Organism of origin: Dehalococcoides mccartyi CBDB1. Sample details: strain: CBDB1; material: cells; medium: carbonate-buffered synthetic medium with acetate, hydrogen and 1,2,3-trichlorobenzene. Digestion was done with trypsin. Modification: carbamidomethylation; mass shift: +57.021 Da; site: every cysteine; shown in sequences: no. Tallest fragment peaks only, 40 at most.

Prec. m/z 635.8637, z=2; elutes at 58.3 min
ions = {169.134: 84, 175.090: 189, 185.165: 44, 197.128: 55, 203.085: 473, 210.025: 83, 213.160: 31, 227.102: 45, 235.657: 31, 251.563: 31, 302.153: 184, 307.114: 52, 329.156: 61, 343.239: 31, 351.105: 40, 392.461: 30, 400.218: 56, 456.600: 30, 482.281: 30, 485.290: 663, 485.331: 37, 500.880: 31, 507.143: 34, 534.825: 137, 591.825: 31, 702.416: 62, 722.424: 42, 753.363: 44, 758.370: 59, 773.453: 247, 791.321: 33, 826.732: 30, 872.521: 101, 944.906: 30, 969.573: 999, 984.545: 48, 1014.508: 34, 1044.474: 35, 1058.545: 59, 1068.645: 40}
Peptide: MAVPVANVQITK (prob. 90%)
Modified residues: none | Theoretical neutral mass: 1269.7115 Da | Precursor error: +1.1 ppm | Intensity explained: 74% | Source protein: Conserved domain protein (cbdbA1368, A0A916NZY3) | Neutral mass: 1269.713 Da
Fragment ions: y6 (702.42) | y7 (773.45) | y8 (872.52) | y9 (969.57) | y9 2+ (485.29) | y10 (1068.65) | y10 2+ (534.83) | b2 (203.09) | b3 (302.15) | a2 (175.09) | int VP-CO (169.13) | int VP (197.13)